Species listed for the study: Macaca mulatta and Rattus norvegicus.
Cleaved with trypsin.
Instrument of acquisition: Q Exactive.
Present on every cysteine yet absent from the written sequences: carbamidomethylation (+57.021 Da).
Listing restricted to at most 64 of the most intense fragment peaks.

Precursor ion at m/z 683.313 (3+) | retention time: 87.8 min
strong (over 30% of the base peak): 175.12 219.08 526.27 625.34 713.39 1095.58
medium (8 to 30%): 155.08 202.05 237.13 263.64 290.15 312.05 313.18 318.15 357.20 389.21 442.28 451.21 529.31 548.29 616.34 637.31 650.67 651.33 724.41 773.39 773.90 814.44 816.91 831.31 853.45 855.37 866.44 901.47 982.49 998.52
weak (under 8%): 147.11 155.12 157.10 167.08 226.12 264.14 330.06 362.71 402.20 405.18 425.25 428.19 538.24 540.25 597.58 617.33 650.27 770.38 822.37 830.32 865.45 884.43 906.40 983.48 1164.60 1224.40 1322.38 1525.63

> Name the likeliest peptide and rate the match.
{"AM(+15.99)VSPFHS(+79.97)PPSTPSSPGIR": "confident"}

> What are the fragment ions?
713.39 [y7]; 219.08 [b2]; 1095.58 [y11]; 175.12 [y1]; 616.34 [y6]; 866.44 [y17-H3PO4 2+]; 773.39 [y15-H3PO4 2+]; 651.33 [y13-H3PO4 2+]; 442.28 [y4]; 357.20 [y7 2+]; 155.08 [b2-CH4SO]; 814.44 [y8]; 548.29 [y11 2+]; 998.52 [y10]; 901.47 [y9]; 529.31 [y5]; 318.15 [b3]; 816.91 [y16-H3PO4 2+]; 405.18 [b4]; 425.25 [y4-NH3]; 428.19 [b8-H3PO4 2+]; 822.37 [y15 2+]; 1164.60 [y12-H3PO4]

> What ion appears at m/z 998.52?
The ion at m/z 998.52 is y10, corresponding to the last 10 residues (PSTPSSPGIR), charge 1+.

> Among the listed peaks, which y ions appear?
y1, y4, y5, y6, y7, y8, y9, y10, y11 and y15.